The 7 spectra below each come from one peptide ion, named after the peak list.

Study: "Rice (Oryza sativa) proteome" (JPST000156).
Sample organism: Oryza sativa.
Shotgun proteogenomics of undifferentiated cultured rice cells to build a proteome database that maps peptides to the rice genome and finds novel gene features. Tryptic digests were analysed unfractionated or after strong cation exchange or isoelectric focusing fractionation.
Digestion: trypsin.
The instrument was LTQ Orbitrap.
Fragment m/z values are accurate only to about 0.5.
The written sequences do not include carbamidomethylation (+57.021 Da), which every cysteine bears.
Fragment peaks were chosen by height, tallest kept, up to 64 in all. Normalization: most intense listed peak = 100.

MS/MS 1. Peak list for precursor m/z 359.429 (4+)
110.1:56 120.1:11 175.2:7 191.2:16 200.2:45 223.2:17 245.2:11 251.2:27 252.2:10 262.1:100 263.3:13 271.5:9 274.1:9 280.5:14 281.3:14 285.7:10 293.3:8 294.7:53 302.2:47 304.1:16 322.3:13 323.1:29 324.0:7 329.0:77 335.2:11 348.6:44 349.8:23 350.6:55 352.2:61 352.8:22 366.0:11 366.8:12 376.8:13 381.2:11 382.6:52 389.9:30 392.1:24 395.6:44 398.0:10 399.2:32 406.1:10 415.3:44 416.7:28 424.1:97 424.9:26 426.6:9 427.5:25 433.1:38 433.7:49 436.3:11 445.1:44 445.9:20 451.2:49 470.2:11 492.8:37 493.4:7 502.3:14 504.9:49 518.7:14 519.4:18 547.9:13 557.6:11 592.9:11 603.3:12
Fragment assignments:
175.2: y(1)
262.1: y(2)
399.2: y(3)
603.3: y(5)
366.8: y(6)²⁺
424.1: y(7)²⁺
492.8: y(8)²⁺
329.0: y(8)³⁺
557.6: y(9)²⁺
592.9: y(10)²⁺
395.6: y(10)³⁺
251.2: b(2)
322.3: b(3)
451.2: b(4)
294.7: b(5)²⁺
352.2: b(6)²⁺
416.7: b(7)²⁺
445.1: b(8)²⁺
518.7: b(9)²⁺
381.2: y(3)-H2O
293.3: y(5)-H2O²⁺
304.1: b(3)-H2O
110.1: immonium H
120.1: immonium F
Candidate: HLAEHDEGFHSR
Certainty: confident, 99%

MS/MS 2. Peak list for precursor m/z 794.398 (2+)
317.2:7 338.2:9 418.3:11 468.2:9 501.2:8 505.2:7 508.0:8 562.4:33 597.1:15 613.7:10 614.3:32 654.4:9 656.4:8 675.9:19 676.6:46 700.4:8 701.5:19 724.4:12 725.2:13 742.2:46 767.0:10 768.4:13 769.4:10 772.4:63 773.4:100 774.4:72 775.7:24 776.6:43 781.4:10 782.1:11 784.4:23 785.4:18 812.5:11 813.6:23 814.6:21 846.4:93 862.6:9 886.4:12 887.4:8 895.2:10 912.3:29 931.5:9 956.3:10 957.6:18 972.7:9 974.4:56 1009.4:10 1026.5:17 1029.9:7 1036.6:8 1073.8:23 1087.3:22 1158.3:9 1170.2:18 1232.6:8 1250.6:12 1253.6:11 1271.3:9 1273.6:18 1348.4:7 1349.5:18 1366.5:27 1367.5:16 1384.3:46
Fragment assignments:
317.2: y(3)
418.3: y(4)
505.2: y(5)
562.4: y(6)
676.6: y(7)
846.4: y(9)
974.4: y(10)
1087.3: y(11)
1158.3: y(12)
1273.6: y(13)
501.2: b(5)
614.3: b(6)
742.2: b(7)
912.3: b(9)
1026.5: b(10)
1271.3: b(13)
1384.3: b(14)
956.3: y(10)-H2O
597.1: b(6)-NH3
725.2: b(7)-NH3
895.2: b(9)-NH3
1009.4: b(10)-NH3
1253.6: b(13)-H2O
1366.5: b(14)-H2O
1367.5: b(14)-H2O isotope
Candidate: NAEDALQGLNGSTIGK
Certainty: confident, 99%

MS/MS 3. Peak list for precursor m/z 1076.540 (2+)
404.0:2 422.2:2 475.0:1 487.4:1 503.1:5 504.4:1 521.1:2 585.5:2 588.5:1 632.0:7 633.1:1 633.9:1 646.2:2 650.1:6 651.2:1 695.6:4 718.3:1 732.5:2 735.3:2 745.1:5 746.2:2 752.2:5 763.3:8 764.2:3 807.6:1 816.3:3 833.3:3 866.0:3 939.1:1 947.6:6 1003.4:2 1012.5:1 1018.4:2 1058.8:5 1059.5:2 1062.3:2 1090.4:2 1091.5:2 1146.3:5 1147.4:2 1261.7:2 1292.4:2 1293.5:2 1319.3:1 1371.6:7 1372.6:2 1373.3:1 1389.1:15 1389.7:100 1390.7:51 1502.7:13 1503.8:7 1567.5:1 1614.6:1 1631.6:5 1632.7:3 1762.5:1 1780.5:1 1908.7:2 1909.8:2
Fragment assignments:
833.3: y(7)
1090.4: y(10)
1292.4: y(12)
1389.7: y(13)
1502.7: y(14)
1631.6: y(15)
866.0: y(16)²⁺
947.6: y(17)²⁺
521.1: b(4)
650.1: b(5)
763.3: b(6)
1062.3: b(9)
1908.7: b(17)
1371.6: y(13)-H2O
404.0: b(3)-H2O
503.1: b(4)-H2O
632.0: b(5)-H2O
745.1: b(6)-H2O
735.3: a(6)
633.1: b(5)-H2O isotope
651.2: b(5) isotope
746.2: b(6)-H2O isotope
764.2: b(6) isotope
1091.5: y(10) isotope
1293.5: y(12) isotope
1390.7: y(13) isotope
1503.8: y(14) isotope
1632.7: y(15) isotope
1909.8: b(17) isotope
Candidate: EEYVEIPSDSGITFNVKPK
Certainty: confident, 99%
Species: Oryza sativa

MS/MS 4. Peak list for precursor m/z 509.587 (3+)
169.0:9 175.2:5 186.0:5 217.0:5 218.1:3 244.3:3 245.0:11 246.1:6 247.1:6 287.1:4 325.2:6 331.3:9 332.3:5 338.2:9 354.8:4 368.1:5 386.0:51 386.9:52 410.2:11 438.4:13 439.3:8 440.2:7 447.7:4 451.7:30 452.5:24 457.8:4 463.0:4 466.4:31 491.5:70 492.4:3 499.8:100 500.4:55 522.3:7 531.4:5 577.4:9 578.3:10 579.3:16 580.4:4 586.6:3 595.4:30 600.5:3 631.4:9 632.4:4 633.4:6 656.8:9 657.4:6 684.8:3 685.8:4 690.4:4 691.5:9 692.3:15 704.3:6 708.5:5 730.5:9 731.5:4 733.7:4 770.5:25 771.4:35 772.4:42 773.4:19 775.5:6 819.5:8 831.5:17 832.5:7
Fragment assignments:
175.2: y(1)
338.2: y(2)
466.4: y(3)
595.4: y(4)
708.5: y(5)
633.4: b(5)
819.5: b(7)
410.2: b(7)²⁺
531.4: b(9)²⁺
577.4: y(4)-H2O
578.3: y(4)-NH3
691.5: y(5)-NH3
Candidate: FKEVEADLEQYR
Certainty: confident, 99%

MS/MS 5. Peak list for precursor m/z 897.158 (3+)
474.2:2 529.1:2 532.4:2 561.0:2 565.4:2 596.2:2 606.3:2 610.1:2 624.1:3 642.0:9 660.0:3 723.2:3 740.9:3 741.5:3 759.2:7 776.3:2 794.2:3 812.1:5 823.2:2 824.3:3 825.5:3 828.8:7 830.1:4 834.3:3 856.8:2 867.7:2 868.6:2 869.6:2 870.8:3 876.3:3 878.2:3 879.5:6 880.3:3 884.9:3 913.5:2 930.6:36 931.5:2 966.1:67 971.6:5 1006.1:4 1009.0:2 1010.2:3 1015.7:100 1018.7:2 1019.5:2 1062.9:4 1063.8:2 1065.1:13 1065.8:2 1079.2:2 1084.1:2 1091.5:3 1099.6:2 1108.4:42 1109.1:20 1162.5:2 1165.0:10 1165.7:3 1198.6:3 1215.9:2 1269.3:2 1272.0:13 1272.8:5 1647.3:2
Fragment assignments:
930.6: y(17)²⁺
966.1: y(18)²⁺
1015.7: y(19)²⁺
1065.1: y(20)²⁺
1108.4: y(21)²⁺
1165.0: y(22)²⁺
660.0: b(7)
759.2: b(8)
830.1: b(9)
878.2: b(17)²⁺
1062.9: b(21)²⁺
1091.5: b(22)²⁺
1272.0: b(25)²⁺
642.0: b(7)-H2O
812.1: b(9)-H2O
Candidate: STTAISVVAPICYAHLAAAQVGTFLK
Certainty: probable, 90%

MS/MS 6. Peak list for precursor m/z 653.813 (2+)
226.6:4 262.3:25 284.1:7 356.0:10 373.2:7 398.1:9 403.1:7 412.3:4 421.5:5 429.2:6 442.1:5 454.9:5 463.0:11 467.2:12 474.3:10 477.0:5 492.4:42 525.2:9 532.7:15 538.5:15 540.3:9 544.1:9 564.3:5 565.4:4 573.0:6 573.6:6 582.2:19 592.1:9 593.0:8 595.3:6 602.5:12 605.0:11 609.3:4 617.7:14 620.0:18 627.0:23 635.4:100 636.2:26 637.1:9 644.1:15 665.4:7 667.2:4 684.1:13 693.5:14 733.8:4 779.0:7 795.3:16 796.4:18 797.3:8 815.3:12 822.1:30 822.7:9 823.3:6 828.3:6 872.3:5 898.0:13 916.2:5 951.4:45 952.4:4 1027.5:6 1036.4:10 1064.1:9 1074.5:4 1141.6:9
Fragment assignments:
262.3: y(2)
492.4: y(4)
605.0: y(5)
822.1: y(7)
951.4: y(8)
532.7: y(9)²⁺
356.0: b(3)
815.3: b(7)
916.2: b(8)
373.2: y(3)-H2O
467.2: b(4)-H2O
1027.5: b(9)-H2O
952.4: y(8) isotope
Candidate: ELLECGLTEDK
Certainty: confident, 99%
Species: Oryza sativa

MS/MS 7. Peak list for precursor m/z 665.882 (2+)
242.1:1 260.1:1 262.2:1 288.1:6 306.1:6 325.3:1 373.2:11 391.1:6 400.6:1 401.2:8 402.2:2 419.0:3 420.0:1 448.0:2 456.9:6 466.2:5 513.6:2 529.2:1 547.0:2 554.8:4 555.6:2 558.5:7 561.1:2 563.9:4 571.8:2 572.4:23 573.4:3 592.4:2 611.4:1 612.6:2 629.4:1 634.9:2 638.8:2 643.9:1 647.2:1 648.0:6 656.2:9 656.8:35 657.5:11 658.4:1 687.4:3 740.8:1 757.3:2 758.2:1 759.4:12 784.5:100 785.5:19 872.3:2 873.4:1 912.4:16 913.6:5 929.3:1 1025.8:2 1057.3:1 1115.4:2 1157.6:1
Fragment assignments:
572.4: y(5)
687.4: y(6)
784.5: y(7)
513.6: y(9)²⁺
563.9: y(10)²⁺
592.4: y(11)²⁺
306.1: b(3)
419.0: b(4)
759.4: b(7)
554.8: y(10)-H2O²⁺
288.1: b(3)-H2O
401.2: b(4)-H2O
391.1: a(4)
912.4: y(8) or b(9)-NH3
656.8: precursor-H2O²⁺
420.0: b(4) isotope
573.4: y(5) isotope
785.5: y(7) isotope
Candidate: FGTIKPDGIQVR
Certainty: confident, 99%